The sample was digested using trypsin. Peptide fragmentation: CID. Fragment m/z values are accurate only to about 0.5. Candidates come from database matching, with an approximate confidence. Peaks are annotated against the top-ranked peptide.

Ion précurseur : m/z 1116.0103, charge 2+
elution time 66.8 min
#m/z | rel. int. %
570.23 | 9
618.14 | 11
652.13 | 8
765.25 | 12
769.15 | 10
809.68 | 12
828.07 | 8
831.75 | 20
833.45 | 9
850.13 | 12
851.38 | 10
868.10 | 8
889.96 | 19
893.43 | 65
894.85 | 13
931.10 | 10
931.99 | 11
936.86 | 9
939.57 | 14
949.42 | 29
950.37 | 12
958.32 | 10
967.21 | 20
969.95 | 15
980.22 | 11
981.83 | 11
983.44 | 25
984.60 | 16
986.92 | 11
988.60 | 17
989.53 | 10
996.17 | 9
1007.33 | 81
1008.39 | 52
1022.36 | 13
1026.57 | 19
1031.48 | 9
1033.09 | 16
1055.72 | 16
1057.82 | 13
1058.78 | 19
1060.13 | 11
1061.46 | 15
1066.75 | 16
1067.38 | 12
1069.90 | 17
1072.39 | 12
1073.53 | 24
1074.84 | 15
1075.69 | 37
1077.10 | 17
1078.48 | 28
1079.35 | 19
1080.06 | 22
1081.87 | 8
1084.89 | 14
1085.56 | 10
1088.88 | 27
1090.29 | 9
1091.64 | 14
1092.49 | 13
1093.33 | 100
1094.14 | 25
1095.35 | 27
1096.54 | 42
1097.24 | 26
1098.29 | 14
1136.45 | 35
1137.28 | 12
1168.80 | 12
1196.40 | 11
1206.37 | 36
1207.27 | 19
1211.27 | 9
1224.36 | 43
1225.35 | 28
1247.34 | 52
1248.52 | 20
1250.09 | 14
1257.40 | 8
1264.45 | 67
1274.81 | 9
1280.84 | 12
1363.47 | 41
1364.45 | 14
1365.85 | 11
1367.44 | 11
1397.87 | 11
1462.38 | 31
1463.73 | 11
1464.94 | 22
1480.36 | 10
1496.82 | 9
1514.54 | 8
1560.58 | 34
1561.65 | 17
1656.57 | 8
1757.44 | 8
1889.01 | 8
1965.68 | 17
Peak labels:
b8 769.15
b9-H2O 850.13
b9 868.10
b10 967.21
y9 1007.33
y9 13C 1008.39
a11 1067.38
b11 1095.35
y10 1136.45
y10 13C 1137.28
a12 1196.40
b12-H2O 1206.37
b12-H2O 13C 1207.27
b12 1224.36
b12 13C 1225.35
y11 1264.45
y12 1363.47
y12 13C 1364.45
b16 1656.57
Top hit: DGSCGVSYVVQEPGDYEVSIK
Chance of being right: 90%
Formula: C96H147N23O36S; Error: -1.8 ppm; Backbone bonds with an ion: 6 of 20; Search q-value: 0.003; Neutral mass: 2230.006 Da